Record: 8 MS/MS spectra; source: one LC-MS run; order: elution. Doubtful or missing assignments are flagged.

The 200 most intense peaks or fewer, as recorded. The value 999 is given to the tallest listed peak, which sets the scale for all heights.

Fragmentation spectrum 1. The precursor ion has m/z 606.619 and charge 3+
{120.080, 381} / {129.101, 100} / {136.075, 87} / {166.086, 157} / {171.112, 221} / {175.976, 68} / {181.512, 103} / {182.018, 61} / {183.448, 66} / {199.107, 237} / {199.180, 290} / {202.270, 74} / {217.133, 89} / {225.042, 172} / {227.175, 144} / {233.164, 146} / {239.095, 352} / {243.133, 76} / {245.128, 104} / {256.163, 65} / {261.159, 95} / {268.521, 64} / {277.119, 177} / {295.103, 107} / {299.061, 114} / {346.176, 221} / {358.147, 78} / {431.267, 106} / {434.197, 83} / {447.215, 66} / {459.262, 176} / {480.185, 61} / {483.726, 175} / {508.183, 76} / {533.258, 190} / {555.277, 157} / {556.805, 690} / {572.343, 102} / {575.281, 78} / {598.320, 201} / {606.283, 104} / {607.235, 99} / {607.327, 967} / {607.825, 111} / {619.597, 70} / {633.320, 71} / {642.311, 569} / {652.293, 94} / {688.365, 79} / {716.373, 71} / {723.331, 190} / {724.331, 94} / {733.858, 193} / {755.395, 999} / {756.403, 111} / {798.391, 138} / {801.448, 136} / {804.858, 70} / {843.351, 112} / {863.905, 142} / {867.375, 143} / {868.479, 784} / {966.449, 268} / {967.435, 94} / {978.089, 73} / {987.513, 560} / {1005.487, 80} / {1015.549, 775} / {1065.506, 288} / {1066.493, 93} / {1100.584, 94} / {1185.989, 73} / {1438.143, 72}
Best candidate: GHSHFVSDVVISSDGQF 75%; something unlisted 25%
Observed mass: 1816.835 Da
Ions assigned: Imm-F = 120.08, b10 = 1065.51, b9 = 966.45, b10++ = 533.26, y2-NH3 = 277.12, b9++ = 483.73, y1 = 166.09, b8 = 867.38, y10 = 1066.49, b8++ = 434.20, b12++ = 633.32

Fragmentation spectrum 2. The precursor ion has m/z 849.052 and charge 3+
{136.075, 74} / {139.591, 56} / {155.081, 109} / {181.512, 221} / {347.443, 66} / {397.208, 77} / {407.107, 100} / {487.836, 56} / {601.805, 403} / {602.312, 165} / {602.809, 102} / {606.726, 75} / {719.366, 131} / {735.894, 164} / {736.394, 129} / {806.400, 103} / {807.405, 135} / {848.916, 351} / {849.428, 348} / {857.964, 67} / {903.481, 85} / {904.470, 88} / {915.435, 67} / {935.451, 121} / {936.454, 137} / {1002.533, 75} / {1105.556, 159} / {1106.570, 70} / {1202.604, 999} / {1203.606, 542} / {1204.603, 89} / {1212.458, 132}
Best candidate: C(cam)MDVGFTMSNSIPGIESPFEQAK 90%
Monoisotopic mass: 2544.1335 Da | Explained intensity: 61% | Source protein: X-ray repair cross-complementing protein 5 (XRCC5, P13010) | Observed mass: 2544.134 Da | Order not fixed by the main ion series: C1-D3, V4-I12, G14-I15, P18-K23
Ions assigned: y11 = 1202.60, y11 13C = 1203.61, y11++ = 601.81, y11++ 13C = 602.31, y10 = 1105.56, y8 13C = 936.45, b11-H2O = 1212.46, y6 = 719.37, y8 = 935.45, int PG = 155.08, y7 = 806.40, y11++ 13C2 = 602.81, b3 = 407.11, y11 13C2 = 1204.60, int PGIE = 397.21

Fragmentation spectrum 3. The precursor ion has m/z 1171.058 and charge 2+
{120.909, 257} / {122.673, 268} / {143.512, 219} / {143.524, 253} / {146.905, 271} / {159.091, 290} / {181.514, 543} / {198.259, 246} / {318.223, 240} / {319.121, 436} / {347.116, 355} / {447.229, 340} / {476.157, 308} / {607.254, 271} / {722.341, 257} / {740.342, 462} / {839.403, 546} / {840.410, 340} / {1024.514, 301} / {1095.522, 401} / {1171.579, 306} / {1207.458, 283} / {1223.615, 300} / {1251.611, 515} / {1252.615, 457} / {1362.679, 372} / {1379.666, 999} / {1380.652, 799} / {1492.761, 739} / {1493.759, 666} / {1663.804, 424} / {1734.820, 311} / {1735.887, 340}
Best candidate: EC(cam)ISIHVGQAGVQIGNAC(cam)WEL 90%
Monoisotopic mass: 2340.0991 Da | Explained intensity: 64% | Observed mass: 2340.101 Da | Order not fixed by the main ion series: E1-H6, G8-A10, G11-V12, G15-N16, W19-L21
Ions assigned: b13 = 1379.67, b14 = 1492.76, b14 13C = 1493.76, b7 = 839.40, b12 = 1251.61, b6 = 740.34, b12 13C = 1252.62, int C(cam)W-CO = 319.12, b16 = 1663.80, b10 = 1095.52, int C(cam)W = 347.12, y3 = 447.23, b7 13C = 840.41, b17 = 1734.82, int C(cam)WE = 476.16, a12 = 1223.62, Imm-W = 159.09, y4 = 607.25, b6-H2O = 722.34

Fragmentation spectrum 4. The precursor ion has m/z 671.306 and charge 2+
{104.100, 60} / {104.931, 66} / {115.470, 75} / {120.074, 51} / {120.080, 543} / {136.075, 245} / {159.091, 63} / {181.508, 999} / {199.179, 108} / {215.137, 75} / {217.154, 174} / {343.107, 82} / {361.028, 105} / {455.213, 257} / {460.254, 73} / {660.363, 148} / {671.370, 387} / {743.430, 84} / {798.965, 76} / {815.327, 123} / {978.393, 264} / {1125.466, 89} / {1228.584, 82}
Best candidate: EAC(cam)PELDYFVV 75%; something unlisted 25%
Observed mass: 1340.597 Da
Ions assigned: Imm-F = 120.08, b8 = 978.39, int PELD = 455.21, Imm-Y = 136.08, y2 = 217.15, b7 = 815.33, b9 = 1125.47, b3-H2O = 343.11

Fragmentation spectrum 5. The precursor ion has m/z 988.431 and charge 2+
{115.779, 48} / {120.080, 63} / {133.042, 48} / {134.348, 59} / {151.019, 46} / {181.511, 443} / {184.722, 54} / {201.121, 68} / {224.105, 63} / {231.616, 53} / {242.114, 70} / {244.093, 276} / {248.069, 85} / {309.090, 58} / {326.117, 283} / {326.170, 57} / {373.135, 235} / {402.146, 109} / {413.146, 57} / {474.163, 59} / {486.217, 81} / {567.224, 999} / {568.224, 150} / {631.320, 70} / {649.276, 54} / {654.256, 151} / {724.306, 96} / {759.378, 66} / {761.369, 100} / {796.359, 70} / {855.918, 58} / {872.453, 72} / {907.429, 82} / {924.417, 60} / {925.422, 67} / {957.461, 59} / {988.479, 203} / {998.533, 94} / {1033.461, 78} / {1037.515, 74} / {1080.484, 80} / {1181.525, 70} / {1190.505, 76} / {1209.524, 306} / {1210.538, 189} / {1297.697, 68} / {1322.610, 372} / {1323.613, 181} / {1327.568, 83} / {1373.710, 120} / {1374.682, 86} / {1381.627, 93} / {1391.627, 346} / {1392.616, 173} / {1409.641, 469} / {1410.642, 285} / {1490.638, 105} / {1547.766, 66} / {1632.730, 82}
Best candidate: DQELYFFHELSPGSC(cam)F 99%
Monoisotopic mass: 1974.8458 Da | Explained intensity: 67% | Source protein: Threonine--tRNA ligase 1, cytoplasmic (TARS1, P26639) | Observed mass: 1974.847 Da | Order not fixed by the main ion series: D1-Q2, F7-H8, P12-G13, C15-F16
Ions assigned: y5 = 567.22, b11 = 1409.64, b10 = 1322.61, b11-H2O = 1391.63, b9 = 1209.52, b11 13C = 1410.64, y2 = 326.12, b2 = 244.09, b3 = 373.14, b9 13C = 1210.54, b10 13C = 1323.61, y6 = 654.26, y5 13C = 568.22, int PGSC(cam) = 402.15, y12 = 1490.64, int SC(cam) = 248.07, y11 = 1327.57, b14-H2O = 1632.73, b4 = 486.22, b8 = 1080.48, a9 = 1181.53, int SPG = 242.11, b6 = 796.36, int LS = 201.12, b7-H2O = 925.42, Imm-F = 120.08, int SPG-H2O = 224.11, y3 = 413.15, b5 = 649.28, Imm-C(cam) = 133.04

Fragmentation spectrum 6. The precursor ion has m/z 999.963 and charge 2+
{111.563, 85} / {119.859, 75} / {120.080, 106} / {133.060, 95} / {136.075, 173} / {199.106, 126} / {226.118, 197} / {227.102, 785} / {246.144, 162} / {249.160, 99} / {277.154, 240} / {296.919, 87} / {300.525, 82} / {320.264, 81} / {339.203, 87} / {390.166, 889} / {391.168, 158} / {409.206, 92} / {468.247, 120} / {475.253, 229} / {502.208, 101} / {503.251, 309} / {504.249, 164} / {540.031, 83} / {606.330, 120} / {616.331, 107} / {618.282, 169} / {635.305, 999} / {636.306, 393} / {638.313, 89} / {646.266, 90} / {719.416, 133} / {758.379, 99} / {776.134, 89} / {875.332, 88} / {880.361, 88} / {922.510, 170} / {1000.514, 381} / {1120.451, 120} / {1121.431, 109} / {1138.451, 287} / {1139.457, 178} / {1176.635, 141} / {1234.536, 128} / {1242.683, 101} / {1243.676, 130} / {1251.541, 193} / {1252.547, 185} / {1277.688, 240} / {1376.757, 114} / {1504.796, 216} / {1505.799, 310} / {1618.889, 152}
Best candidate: VFIMDNC(cam)EELIPEYLN 90%
Monoisotopic mass: 1997.9115 Da | Explained intensity: 44% | Source protein: Heat shock protein HSP 90-alpha (HSP90AA1, P07900) | Observed mass: 1997.911 Da | Order not fixed by the main ion series: V1-C7, P12-E13
Ions assigned: y5 = 635.31, int PEY = 390.17, y5 13C = 636.31, int IPEY = 503.25, b9 = 1138.45, b10 = 1251.54, b10 13C = 1252.55, b9 13C = 1139.46, Imm-Y = 136.08, y2 = 246.14, int PEY 13C = 391.17, b9-H2O = 1120.45, b9-NH3 = 1121.43, Imm-F = 120.08, y1 = 133.06, y3 = 409.21, b7 = 880.36

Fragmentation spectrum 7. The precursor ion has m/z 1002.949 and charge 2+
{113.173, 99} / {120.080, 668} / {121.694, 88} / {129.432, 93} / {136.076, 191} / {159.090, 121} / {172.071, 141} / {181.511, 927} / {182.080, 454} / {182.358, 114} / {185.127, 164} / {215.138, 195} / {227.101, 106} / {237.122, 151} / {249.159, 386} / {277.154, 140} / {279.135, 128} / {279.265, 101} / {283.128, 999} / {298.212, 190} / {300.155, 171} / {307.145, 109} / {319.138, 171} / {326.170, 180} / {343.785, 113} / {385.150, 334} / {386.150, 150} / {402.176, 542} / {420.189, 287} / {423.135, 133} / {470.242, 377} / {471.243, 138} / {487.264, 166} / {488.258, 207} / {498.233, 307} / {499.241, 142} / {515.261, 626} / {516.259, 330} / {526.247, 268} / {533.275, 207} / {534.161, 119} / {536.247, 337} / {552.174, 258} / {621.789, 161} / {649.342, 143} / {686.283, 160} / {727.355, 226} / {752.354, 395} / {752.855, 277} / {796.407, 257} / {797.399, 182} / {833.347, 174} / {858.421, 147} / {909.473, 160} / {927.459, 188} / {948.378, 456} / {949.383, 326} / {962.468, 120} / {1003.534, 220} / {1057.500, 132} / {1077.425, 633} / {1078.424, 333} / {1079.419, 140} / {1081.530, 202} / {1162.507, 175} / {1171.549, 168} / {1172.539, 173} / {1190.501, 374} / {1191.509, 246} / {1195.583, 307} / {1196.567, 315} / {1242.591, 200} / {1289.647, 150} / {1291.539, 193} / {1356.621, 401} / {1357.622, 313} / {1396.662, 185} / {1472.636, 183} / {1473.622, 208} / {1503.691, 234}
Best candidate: GNFTLPEVAEC(cam)FDEITY 90%
Monoisotopic mass: 2003.8823 Da | Explained intensity: 31% | Source protein: Heterogeneous nuclear ribonucleoprotein U (HNRNPU, Q00839) | Observed mass: 2003.883 Da | Order not fixed by the main ion series: G1-N2, P6-V8, A9-I15
Ions assigned: y2 = 283.13, Imm-F = 120.08, b5-H2O = 515.26, b4-H2O = 402.18, y1 = 182.08, b5-H2O 13C = 516.26, b4 = 420.19, int PEVAE = 526.25, int EC(cam)FD = 552.17, b5 = 533.28, Imm-Y = 136.08, y12 = 1472.64, int PEV = 326.17, int EVA = 300.16, b3 = 319.14, int PEVAEC(cam) = 686.28, b8 = 858.42, b2 = 172.07, int C(cam)FD = 423.14

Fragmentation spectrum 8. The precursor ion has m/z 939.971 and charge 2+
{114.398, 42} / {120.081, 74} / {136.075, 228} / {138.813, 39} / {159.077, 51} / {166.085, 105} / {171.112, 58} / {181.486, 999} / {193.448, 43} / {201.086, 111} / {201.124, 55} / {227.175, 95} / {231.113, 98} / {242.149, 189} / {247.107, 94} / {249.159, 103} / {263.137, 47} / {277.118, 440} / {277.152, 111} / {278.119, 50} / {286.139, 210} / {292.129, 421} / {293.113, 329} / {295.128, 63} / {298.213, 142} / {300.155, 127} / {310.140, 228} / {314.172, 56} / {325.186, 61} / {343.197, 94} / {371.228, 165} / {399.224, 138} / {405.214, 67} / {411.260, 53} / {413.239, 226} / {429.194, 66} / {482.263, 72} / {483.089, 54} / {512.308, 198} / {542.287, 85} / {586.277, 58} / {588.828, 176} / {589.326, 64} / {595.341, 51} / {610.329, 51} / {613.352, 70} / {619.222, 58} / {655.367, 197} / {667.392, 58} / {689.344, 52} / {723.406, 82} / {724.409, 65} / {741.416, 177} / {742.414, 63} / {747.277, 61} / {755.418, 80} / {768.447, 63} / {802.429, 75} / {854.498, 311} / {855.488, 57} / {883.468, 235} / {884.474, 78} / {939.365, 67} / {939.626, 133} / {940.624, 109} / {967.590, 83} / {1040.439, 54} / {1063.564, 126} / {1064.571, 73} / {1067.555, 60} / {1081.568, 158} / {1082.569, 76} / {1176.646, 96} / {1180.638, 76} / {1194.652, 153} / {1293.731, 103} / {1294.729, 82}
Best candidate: VADILTQLLQTDDSAEF 99%
Monoisotopic mass: 1877.9258 Da | Explained intensity: 31% | Source protein: Apoptosis inhibitor 5 (API5, Q9BZZ5) | Observed mass: 1877.927 Da | Order not fixed by the main ion series: V1-A2, Q10-A15
Ions assigned: y2-H2O = 277.12, b8 = 854.50, int ADIL = 413.24, b3 = 286.14, b5 = 512.31, b7 = 741.42, a4 = 371.23, b4 = 399.22, int ADI = 300.16, y1 = 166.09, int LTQ = 343.20, b9 = 967.59, b7-H2O = 723.41, Imm-F = 120.08, b6 = 613.35, b7-H2O 13C = 724.41, y2 = 295.13, b7 13C = 742.41, int LTQ-H2O = 325.19, b2 = 171.11, b6-H2O = 595.34, y2-H2O 13C = 278.12

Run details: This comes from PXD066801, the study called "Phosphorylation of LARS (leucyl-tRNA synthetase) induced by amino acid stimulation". Species: Homo sapiens. Recorded for this sample: strain: HEK293T; material: cells; genotype: overexpression of FLAG-tagged LARS; extract: anti-FLAG affinity purification, in-gel digest of LARS band. The proteins were cleaved with trypsin. What were the spectra measured on? Orbitrap Eclipse.